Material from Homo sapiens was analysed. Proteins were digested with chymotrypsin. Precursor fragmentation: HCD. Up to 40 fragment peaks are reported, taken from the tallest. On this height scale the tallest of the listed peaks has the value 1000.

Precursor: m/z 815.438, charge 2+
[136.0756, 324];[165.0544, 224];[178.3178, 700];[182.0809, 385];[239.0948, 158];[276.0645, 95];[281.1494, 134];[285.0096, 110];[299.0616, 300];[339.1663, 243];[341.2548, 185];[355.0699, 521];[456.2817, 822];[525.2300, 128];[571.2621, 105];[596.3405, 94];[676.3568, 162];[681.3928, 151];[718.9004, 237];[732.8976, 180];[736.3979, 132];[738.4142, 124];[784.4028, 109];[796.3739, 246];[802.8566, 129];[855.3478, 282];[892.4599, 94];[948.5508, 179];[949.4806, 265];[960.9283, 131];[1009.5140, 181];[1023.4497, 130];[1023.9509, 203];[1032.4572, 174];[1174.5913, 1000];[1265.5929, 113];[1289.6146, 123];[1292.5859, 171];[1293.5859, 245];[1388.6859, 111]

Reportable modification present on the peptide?
Yes. Modification list: carbamidomethylation on C12.

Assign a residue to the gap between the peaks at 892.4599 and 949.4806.
Spacing 57.0207 -> glycine (G), residue mass 57.0215.

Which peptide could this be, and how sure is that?
KLVDPQGPLKDC[+57.0215]IF
Match probability: 0.99

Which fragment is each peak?
341.25 b3; 456.28 b4; 596.34 b11(2+); 676.36 b12(2+); 681.39 b6; 732.90 b13(2+); 738.41 b7; 892.46 y7; 948.55 b9; 949.48 y8; 1174.59 y10; 1289.61 y11; 1388.69 y12

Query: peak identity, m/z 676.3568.
The m/z 676.3568 peak is b12(2+), meaning the first 12 residues (KLVDPQGPLKDC), charge 2+.

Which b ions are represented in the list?
b3, b4, b6, b7, b9, b11, b12 and b13.

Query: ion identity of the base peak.
The ion observed at m/z 1174.5913 is y10. It represents the last 10 residues (PQGPLKDCIF), charge 1+.